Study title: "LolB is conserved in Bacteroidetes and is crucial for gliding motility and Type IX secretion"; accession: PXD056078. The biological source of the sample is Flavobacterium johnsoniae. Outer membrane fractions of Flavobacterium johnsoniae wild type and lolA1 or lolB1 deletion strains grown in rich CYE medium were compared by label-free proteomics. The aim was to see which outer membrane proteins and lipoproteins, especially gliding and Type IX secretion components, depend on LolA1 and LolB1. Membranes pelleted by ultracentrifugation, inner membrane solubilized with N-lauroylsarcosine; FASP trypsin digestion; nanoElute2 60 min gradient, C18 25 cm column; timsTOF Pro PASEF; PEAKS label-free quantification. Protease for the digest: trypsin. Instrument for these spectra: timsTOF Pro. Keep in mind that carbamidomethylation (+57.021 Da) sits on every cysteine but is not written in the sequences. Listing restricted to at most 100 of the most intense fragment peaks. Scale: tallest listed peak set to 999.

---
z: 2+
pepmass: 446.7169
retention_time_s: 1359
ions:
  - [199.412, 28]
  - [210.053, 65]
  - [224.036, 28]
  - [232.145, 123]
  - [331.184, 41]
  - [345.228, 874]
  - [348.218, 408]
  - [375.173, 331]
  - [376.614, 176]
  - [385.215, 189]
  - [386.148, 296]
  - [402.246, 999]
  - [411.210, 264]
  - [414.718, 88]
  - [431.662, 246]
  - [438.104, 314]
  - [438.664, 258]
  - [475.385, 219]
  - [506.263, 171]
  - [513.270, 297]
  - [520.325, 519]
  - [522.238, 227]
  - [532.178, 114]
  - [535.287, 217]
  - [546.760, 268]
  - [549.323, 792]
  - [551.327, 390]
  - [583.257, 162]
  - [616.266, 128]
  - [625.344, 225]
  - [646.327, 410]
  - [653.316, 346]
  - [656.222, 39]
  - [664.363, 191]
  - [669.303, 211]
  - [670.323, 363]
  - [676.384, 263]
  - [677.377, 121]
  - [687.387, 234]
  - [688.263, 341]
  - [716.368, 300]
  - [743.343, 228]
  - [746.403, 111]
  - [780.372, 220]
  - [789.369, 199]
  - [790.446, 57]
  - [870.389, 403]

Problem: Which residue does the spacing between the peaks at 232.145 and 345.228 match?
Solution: The separation is 113.083, consistent with leucine or isoleucine (L/I) at residue mass 113.084.

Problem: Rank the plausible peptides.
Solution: DNNFGIGR (98%)

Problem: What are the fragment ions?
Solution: 232.145: y2, 345.228: y3, 385.215: y4-NH3, 402.246: y4, 549.323: y5, 646.327: y6-NH3

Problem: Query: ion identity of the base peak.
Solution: m/z 402.246 is due to y4, that is, the last 4 residues (GIGR), charge 1+.

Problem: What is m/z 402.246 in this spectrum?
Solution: What appears at m/z 402.246 is y4, namely the last 4 residues (GIGR), charge 1+.

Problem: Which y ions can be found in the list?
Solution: y2, y3, y4 and y5.

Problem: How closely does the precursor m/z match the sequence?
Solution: The deviation from the calculated m/z of 446.7172 is -0.7 ppm.